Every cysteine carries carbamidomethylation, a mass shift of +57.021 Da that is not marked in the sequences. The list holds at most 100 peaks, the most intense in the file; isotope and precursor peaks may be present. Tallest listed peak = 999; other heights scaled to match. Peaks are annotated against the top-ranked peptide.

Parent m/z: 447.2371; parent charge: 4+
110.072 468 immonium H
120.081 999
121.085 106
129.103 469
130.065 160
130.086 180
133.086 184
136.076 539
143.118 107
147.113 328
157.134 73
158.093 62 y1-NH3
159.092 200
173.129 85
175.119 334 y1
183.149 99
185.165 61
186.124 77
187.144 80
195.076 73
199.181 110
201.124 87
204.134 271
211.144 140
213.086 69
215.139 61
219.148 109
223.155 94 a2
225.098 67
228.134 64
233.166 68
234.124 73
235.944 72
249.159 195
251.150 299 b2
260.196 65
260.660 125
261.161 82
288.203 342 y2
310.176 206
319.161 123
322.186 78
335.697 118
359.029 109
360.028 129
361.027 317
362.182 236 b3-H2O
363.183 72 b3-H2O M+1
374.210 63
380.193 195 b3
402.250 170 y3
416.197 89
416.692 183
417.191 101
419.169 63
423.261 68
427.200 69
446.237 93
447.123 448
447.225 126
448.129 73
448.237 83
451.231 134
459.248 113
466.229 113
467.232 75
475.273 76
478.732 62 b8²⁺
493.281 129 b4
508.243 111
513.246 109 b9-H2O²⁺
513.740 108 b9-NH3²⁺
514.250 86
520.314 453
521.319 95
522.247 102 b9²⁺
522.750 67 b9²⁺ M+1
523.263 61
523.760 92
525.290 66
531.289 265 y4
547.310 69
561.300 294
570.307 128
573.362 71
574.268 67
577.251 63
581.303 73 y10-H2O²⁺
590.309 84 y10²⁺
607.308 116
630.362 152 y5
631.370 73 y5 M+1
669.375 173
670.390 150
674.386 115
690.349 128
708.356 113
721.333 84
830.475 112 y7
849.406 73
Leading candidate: HLEINPDHSIVENLR
Match confidence: high
Chemical formula: C77H124N24O25
Calculated mass: 1784.9169 Da
Error: +1.3 ppm
Bonds covered: 11 of 14
Neutral mass: 1784.919 Da
Residues whose order the peaks leave open: H1-L2, P6-H8

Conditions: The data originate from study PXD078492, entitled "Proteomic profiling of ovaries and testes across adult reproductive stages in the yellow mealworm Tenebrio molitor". Species: Tenebrio molitor. Experimental condition: material: ovary; time: 1 days post-eclosion. Digestion was done with trypsin. Instrument: Q Exactive HF, HCD.